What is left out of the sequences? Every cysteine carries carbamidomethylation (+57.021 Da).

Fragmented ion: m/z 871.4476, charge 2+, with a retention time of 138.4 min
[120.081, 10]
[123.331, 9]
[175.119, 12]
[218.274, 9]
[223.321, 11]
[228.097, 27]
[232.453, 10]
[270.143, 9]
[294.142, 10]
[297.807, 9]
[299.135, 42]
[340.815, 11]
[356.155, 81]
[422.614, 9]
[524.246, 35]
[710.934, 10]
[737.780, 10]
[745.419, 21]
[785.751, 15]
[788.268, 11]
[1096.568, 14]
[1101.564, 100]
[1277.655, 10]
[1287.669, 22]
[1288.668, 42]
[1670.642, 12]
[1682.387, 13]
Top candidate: (ac)-ANAGVSVPSLWTEVNR (0.90)
Error: +0.7 ppm; From protein: Signal recognition particle subunit SRP72 (SRP72, A0A671UWD8); Residues: 2-17
Ions assigned: 175.119 (y1 +R), 1101.564 (y9), 1287.669 (y11 +SV), 228.097 (b2 +(ac)-AN), 299.135 (b3 +A), 356.155 (b4 +G), 524.246 (b6-H2O)

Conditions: The sample under study is from Sparus aurata. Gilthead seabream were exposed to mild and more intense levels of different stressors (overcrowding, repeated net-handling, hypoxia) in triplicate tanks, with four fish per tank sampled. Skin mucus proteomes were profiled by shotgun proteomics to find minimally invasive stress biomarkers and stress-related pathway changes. Sample details: material: skin mucus; treatment: hypoxia. Enzymatic digestion was performed using trypsin. Instrument used: Q Exactive.